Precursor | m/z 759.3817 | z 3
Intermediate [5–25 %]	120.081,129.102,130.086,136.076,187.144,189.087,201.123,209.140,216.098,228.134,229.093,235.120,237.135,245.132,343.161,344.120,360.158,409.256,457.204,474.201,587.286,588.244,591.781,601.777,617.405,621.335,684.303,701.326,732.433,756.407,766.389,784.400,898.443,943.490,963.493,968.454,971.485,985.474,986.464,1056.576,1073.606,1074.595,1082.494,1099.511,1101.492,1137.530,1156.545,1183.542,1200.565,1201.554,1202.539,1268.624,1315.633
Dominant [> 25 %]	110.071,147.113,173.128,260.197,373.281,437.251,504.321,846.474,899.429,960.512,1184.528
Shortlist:
#1 VHSIEYENETLN[+0.9840]LENTKLK with an M+1 precursor (45%)
#2 VHSIEYENETLNLEN[+0.9840]TKLK with an M+1 precursor (5%)
#3 VHSIEYENETLN[+0.9840]LEN[+0.9840]TKLK (5%)
The extra dalton could be deamidation or an isotope peak.
Precursor neutral mass: 2275.123 Da (M+1 peak)
Peak labels (top candidate):
H immonium: 110.071
y1-H2O: 129.102
y1-NH3: 130.086
Y immonium: 136.076
y1: 147.113
a2: 209.140
b2: 237.135
y2: 260.197
a4: 409.256
b4: 437.251
b10 2+: 601.777
y6: 732.433
y9-NH3: 1056.576
y9: 1073.606
b9: 1101.492
b10-H2O: 1184.528
b10: 1202.539
b11: 1315.633

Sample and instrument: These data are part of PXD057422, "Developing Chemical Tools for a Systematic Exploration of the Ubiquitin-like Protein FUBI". The biological material was derived from Homo sapiens. The sample: strain: HEK293T; material: cell lysate pulldown; extract: neutravidin affinity pulldown. Enzymatic digestion was performed using trypsin. The instrument was Orbitrap Exploris 480. Peaks come from MaxQuant's processed lists, in which most multiply charged fragments are given as 1+.